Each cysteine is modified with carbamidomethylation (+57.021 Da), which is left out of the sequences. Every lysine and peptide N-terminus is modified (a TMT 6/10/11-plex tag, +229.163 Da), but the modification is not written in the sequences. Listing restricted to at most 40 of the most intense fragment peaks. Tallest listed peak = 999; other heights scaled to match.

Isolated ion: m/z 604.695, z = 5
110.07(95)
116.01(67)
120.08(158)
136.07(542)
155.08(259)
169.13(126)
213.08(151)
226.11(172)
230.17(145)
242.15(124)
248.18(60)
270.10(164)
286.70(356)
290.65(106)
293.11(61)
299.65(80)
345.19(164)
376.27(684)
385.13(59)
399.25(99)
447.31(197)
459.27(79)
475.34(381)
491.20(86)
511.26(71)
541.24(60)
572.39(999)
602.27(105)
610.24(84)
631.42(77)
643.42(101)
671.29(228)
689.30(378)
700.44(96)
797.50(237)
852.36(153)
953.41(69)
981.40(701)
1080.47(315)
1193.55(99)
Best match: DPCSYEVLQASDIMDGPDPGAPVK (99%)
Share of listed intensity explained: 84%
Bond coverage: 13 of 23
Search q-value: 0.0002
Protein: Phosphatase and actin regulator 1 (Phactr1, Q2M3X8)
Protein positions: 205-228
Organism: Mus musculus
Order not fixed by the main ion series: P2-C3, Q9-D18
Peak labels:
y3	572.39
b6	981.40
y1	376.27
imm. Y	136.07
y2	475.34
b4	689.30
y3++	286.70
b7	1080.47
int GP	155.08
y6	797.50
b4-H2O	671.29
int PGA	226.11
int DGP	270.10
b1	345.19
b5	852.36
int PD	213.08
intact tag	230.17
int LQ	242.15
b3	602.27
y4	643.42
b8	1193.55
y6++	399.25
y5	700.44
a6	953.41
int YE	293.11
int DGPD	385.13

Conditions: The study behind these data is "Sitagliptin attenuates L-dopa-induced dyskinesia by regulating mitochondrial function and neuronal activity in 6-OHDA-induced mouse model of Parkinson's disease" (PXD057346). Material from Mus musculus was analysed. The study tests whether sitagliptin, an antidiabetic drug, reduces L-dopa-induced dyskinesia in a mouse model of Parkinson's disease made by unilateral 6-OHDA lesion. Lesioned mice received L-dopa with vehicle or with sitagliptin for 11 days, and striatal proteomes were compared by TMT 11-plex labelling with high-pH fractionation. Enzyme: trypsin. Measured on Orbitrap Exploris 240 (HCD).